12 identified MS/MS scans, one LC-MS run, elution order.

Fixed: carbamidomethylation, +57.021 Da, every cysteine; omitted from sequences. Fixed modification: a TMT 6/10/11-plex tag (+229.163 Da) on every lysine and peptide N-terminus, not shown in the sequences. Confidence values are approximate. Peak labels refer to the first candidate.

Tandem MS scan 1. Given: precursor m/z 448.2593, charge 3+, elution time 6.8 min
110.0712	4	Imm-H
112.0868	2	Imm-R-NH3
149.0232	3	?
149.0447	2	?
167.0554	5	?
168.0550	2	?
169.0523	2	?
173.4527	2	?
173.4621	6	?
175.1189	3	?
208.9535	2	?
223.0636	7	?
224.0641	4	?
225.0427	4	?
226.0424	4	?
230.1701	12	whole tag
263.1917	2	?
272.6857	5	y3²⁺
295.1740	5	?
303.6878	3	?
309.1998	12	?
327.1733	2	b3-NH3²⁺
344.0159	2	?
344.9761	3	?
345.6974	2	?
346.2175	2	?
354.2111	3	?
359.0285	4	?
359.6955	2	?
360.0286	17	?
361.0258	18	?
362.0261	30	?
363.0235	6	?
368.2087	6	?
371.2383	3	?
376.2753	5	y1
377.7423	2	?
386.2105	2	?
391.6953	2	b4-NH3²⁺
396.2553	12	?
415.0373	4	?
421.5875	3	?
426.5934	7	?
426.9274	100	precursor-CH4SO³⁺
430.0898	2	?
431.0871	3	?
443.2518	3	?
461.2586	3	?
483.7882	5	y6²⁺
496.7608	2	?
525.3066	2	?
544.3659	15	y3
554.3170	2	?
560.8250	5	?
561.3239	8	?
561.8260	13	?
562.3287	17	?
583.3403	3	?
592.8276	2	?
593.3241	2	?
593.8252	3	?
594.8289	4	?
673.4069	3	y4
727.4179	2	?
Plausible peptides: {"M[+15.9949]HREPAK": "90%"}

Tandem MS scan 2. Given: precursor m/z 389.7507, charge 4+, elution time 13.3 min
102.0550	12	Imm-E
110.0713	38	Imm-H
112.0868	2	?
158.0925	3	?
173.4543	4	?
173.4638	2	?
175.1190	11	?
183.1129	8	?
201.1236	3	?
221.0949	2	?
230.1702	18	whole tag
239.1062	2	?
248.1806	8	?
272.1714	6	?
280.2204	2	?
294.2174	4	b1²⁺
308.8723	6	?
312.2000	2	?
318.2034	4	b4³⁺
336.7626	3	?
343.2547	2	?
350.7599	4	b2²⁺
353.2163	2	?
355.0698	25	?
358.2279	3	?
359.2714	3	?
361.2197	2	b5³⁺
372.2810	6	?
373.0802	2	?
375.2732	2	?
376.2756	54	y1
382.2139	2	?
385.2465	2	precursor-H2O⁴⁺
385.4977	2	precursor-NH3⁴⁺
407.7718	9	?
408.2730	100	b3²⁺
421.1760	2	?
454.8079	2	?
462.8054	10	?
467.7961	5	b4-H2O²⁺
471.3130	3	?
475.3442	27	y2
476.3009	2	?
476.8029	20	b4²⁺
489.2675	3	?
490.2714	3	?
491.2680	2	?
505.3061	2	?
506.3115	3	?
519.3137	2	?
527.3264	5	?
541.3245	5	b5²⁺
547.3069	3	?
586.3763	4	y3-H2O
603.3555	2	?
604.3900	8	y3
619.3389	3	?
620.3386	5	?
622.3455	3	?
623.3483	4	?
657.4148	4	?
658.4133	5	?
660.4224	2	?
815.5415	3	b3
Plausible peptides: {"KLDHEVK": "99%"}

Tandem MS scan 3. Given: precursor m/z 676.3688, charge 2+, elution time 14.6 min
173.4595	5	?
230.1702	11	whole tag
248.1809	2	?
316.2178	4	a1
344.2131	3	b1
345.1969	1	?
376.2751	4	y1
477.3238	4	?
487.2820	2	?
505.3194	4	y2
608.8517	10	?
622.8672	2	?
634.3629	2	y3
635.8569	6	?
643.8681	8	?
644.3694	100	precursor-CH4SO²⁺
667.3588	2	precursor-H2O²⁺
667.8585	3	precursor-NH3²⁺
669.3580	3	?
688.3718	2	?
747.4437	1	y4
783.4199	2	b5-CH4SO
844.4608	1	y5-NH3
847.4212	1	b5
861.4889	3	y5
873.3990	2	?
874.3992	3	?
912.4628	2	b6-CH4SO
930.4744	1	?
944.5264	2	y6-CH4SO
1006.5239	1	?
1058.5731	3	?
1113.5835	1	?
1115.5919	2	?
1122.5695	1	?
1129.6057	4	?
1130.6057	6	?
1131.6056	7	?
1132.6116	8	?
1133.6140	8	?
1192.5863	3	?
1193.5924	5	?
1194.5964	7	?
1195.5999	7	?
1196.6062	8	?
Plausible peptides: {"NM[+15.9949]NLEEK": "90%"}

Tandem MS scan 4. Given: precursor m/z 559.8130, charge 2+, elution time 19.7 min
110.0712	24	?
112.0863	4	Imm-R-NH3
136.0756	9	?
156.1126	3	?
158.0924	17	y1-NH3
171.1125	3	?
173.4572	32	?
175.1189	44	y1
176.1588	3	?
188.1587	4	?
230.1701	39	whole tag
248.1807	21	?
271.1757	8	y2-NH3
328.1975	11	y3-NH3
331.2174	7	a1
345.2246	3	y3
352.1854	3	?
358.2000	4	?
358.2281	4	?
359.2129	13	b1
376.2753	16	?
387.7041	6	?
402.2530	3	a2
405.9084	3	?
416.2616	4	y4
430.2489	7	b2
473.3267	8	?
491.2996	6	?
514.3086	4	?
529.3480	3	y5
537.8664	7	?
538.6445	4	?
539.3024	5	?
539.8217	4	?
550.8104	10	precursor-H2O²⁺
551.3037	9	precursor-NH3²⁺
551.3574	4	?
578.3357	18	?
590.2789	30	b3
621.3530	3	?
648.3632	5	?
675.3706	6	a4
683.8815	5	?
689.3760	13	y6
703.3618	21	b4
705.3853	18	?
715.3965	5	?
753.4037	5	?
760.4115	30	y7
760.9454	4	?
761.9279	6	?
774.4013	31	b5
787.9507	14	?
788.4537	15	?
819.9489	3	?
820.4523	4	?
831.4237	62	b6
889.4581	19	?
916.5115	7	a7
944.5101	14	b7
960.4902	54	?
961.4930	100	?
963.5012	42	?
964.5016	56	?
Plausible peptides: {"EACLAGLR": "99%"}

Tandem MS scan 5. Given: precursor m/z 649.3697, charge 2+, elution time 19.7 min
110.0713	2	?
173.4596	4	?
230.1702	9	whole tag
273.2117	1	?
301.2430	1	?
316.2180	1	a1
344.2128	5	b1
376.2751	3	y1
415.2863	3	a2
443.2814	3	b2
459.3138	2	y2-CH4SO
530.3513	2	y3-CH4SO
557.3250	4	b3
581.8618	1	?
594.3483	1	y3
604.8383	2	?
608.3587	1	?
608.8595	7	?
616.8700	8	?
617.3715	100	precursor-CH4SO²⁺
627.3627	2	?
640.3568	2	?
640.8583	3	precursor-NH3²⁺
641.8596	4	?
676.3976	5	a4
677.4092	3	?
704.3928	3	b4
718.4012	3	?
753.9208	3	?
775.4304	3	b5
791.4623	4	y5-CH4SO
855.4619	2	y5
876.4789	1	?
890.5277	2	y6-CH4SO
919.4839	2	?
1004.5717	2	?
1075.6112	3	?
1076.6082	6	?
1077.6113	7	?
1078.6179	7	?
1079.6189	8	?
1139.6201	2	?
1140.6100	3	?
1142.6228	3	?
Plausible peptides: {"NVNFAM[+15.9949]K": "90%"}

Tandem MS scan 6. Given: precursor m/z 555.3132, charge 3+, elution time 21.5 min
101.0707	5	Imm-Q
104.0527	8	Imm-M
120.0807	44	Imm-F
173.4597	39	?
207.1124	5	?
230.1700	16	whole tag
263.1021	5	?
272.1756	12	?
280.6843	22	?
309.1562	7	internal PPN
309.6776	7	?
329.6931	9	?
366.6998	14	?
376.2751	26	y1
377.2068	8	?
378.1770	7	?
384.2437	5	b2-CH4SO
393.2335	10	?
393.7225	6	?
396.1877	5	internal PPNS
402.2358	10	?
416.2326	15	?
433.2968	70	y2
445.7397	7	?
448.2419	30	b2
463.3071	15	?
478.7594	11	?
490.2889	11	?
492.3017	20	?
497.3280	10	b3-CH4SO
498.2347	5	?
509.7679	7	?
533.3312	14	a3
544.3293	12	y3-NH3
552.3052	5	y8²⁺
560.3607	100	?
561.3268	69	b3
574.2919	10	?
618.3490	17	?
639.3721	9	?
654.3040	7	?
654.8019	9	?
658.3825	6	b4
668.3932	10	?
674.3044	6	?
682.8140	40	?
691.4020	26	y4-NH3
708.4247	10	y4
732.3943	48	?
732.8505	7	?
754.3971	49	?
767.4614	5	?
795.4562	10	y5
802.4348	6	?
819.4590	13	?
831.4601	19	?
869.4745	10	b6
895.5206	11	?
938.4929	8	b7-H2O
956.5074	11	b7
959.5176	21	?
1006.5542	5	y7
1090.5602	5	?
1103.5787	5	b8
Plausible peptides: {"AM[+15.9949]LPPNSFQGK": "98%"}

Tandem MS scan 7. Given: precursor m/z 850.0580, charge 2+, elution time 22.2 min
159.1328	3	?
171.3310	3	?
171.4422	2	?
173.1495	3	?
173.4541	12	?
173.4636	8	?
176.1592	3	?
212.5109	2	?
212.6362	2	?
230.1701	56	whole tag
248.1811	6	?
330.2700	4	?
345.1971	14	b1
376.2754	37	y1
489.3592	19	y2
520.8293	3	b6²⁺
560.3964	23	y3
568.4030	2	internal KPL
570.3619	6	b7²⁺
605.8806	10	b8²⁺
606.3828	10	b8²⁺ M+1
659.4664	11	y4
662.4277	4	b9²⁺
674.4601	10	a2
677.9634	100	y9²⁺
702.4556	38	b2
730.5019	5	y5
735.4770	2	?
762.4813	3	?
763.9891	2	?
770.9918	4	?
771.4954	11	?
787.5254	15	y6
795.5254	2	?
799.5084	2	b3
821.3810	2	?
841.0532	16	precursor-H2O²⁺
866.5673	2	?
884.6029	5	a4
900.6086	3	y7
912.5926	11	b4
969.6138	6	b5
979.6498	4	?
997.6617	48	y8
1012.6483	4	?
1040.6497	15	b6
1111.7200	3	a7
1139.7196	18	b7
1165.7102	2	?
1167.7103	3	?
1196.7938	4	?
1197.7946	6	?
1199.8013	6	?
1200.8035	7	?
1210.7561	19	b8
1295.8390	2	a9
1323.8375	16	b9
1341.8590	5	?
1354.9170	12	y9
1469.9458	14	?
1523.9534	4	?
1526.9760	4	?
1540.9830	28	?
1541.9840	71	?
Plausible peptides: {"DKPLGAVALK": "99%"}

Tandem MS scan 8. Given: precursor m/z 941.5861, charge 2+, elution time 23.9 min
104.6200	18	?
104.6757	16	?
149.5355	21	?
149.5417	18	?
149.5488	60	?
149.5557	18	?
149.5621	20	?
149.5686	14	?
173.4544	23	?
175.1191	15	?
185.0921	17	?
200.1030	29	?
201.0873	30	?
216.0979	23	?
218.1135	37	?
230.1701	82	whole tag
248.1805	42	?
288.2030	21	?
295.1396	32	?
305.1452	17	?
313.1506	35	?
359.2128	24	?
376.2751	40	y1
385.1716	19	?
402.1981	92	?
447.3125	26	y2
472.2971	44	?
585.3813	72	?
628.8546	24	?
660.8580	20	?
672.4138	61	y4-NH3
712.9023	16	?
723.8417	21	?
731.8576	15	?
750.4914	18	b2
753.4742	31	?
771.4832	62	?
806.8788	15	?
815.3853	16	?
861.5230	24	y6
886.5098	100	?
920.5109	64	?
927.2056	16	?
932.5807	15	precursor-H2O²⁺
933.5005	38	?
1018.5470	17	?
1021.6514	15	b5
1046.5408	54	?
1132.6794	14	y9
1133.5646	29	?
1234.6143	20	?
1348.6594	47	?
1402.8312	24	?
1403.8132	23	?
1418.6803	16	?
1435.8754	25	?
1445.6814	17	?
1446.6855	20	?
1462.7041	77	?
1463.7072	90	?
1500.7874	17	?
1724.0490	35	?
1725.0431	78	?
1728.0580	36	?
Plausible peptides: {"YKASITALEAK": "90%"}

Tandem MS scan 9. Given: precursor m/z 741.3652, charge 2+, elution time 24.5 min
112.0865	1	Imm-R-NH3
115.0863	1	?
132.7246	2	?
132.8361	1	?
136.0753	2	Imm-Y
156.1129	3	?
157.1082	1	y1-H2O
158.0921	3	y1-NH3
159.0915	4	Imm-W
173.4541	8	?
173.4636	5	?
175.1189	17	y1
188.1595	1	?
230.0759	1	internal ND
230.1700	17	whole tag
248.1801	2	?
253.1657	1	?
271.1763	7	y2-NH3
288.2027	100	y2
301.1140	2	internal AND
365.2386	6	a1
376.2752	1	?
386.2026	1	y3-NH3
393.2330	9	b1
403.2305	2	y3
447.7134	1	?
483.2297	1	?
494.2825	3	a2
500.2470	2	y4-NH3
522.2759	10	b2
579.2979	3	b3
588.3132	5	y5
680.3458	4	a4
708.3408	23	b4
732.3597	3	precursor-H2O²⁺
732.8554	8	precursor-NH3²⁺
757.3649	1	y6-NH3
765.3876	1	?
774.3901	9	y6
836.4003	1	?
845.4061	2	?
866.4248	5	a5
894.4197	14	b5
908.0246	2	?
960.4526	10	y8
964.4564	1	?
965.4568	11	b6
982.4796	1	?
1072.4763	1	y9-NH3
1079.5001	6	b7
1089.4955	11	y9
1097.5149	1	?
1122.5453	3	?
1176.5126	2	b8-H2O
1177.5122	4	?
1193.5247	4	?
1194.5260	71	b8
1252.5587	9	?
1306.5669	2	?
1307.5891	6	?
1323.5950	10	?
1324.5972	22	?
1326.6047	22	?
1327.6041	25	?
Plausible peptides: {"YEGEWANDLR": "99%"}

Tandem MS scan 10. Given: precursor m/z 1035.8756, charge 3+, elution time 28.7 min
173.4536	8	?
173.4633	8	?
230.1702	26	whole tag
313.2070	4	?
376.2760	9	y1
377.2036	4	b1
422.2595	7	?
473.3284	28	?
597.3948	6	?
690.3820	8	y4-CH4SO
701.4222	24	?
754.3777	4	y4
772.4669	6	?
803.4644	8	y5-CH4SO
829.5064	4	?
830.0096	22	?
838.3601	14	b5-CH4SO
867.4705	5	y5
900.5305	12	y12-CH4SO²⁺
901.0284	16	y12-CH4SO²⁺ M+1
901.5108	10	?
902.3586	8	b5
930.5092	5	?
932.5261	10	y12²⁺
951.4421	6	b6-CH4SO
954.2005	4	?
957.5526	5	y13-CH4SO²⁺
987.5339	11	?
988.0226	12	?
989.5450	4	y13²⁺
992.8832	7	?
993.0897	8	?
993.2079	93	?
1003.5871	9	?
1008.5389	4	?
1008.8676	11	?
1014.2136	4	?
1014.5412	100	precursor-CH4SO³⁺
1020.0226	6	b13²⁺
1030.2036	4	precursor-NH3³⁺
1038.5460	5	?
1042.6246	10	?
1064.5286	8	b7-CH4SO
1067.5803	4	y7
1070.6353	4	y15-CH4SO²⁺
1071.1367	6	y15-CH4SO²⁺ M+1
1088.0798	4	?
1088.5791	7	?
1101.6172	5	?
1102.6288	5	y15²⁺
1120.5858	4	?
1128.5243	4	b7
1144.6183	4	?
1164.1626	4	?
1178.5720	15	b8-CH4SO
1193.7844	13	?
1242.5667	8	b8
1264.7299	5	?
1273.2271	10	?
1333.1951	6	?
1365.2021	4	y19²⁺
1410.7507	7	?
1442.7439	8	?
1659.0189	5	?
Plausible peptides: {"M[+15.9949]YCSDLLNPNLKDTVICAM[+15.9949]K": "90%"}

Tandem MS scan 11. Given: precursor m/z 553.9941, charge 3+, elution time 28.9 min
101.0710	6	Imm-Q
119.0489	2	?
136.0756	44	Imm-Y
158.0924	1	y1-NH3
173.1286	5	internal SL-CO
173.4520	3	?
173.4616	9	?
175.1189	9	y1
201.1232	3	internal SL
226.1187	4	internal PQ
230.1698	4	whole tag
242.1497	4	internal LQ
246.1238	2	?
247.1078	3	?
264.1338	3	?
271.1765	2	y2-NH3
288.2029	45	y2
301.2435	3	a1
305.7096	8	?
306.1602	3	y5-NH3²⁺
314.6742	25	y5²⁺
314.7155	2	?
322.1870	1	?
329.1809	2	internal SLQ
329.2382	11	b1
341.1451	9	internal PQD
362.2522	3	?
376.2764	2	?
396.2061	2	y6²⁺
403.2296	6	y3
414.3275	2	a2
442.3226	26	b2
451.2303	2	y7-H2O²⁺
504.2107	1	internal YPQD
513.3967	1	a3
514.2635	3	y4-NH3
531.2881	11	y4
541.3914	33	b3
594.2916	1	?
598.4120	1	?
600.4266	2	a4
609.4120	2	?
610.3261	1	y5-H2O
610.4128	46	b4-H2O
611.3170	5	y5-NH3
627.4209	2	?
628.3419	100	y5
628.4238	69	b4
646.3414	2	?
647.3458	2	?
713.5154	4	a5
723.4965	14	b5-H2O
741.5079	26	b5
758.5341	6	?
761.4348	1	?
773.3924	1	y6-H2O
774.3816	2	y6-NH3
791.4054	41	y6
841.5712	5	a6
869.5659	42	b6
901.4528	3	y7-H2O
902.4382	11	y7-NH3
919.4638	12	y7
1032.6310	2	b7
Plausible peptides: {"VIVSLQYPQDLR": "99%"}

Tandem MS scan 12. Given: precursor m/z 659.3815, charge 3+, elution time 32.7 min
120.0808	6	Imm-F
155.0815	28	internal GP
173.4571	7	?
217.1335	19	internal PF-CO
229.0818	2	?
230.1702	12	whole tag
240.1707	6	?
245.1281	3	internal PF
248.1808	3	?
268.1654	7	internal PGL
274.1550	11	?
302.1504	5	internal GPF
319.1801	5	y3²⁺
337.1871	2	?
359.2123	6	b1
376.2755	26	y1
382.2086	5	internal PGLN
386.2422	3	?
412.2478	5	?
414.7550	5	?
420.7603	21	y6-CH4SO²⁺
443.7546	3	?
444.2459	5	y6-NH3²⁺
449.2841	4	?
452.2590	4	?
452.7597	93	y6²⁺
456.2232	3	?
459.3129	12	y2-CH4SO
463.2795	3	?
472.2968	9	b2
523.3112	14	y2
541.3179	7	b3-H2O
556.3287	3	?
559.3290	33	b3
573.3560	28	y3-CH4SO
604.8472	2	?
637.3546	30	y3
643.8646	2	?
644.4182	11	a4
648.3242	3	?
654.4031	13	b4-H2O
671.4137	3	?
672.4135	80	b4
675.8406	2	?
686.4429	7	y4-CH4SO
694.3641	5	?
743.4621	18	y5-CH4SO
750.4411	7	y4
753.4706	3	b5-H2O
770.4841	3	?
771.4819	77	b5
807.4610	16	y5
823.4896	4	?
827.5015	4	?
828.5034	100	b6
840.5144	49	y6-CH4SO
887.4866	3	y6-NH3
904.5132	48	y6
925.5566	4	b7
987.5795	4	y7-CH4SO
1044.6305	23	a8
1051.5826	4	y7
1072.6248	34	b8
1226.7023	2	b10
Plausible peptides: {"ELSLVGPFPGLNM[+15.9949]K": "99%"}

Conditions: The sample was obtained from Homo sapiens. Experimental condition: material: sperm from semen; clinical group: normal. Proteolytic enzyme: trypsin. Spectra were acquired by HCD fragmentation; the instrument was Orbitrap Fusion.